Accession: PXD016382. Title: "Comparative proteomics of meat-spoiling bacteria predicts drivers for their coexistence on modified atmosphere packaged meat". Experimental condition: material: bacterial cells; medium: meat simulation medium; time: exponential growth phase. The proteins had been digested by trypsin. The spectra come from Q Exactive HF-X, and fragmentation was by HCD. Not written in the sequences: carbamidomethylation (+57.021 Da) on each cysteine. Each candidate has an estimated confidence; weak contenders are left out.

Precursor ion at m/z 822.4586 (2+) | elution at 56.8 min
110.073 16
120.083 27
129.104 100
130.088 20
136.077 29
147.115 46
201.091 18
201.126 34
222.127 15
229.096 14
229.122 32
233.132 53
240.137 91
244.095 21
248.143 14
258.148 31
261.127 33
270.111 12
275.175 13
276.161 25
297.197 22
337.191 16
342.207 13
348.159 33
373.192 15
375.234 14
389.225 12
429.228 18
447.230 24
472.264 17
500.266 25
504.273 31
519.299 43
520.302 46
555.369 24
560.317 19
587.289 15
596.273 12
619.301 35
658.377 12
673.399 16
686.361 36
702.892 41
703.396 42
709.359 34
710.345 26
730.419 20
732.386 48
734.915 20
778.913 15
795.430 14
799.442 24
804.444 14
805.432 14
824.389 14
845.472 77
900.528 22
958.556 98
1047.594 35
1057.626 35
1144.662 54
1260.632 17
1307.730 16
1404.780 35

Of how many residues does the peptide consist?
Peptide length = 14 residues.

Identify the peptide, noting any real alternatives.
[-17.0265]-QKPYSVILLDEVEK
Probability correct: 0.99
Other candidates: none in contention

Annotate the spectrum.
129.104 (y1-18), 958.556 (y8), 240.137 (b2), 845.472 (y7), 1144.662 (y10), 233.132 (PY-28 internal), 732.386 (y6), 147.115 (y1), 703.396 (y12^2 13C), 702.892 (y12^2), 686.361 (b6), 1057.626 (y9), 619.301 (y5), 1404.780 (y12), 201.126 (LD-28 internal), 261.127 (PY internal), 348.159 (PYS internal), 229.122 (LD internal), 258.148 (y2-18), 504.273 (y4), 136.077 (imm(Y)), 276.161 (y2), 447.230 (PYSV internal), 799.442 (b7), 130.088 (y1-17), 560.317 (PYSVI internal), 1307.730 (y11), 337.191 (b3), 587.289 (b5), 222.127 (b2-18), 342.207 (LLD internal), 389.225 (KPY internal)
Probably co-isolated: NNEAAVFGIGGLGEIGK, 2+, precursor 823.44. Ions: 229.096 (b2), 673.399 (y7), 730.419 (y8), 900.528 (y10), 1047.594 (y11)